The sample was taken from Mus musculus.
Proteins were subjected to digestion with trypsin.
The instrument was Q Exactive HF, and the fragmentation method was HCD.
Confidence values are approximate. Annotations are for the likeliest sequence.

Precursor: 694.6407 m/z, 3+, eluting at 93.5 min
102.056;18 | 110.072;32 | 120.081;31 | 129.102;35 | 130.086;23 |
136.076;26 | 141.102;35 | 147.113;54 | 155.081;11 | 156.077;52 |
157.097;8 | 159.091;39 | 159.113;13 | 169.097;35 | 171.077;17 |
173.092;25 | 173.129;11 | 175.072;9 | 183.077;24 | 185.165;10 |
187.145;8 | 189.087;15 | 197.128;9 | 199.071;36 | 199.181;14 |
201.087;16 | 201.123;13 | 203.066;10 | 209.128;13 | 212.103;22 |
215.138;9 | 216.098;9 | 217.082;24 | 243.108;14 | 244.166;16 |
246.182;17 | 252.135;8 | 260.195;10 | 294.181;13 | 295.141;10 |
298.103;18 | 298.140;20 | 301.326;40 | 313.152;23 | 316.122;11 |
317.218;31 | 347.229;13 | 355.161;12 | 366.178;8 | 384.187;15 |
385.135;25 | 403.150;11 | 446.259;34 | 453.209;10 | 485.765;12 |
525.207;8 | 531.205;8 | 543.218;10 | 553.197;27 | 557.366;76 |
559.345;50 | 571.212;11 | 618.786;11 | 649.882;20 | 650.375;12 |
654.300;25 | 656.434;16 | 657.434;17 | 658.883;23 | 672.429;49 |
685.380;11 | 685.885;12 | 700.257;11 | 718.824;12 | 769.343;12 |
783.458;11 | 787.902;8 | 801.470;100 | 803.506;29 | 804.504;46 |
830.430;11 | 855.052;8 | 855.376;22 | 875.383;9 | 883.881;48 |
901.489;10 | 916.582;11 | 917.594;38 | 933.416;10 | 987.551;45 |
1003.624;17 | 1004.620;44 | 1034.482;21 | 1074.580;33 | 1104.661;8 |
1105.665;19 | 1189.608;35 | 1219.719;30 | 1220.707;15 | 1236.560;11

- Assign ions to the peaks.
  156.077 is y(1); 243.108 is y(2); 1034.482 is y(9); 1236.560 is y(11); 618.786 is y(11)(2+); 654.300 is y(12)(2+); 718.824 is y(13)(2+); 769.343 is y(14)(2+); 855.376 is y(16)(2+); 883.881 is y(17)(2+); 933.416 is y(18)(2+); 217.082 is b(2); 199.071 is b(2)-H2O; 298.140 is b(3)-H2O; 355.161 is b(4)-H2O; 102.056 is a(1); 189.087 is a(2); 110.072 is immonium H; 120.081 is immonium F

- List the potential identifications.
    ESVGGDTEAMASALRNCFSH (confidence 99%)

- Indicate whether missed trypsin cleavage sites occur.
  Cleavage did not occur after R15; the total is 1.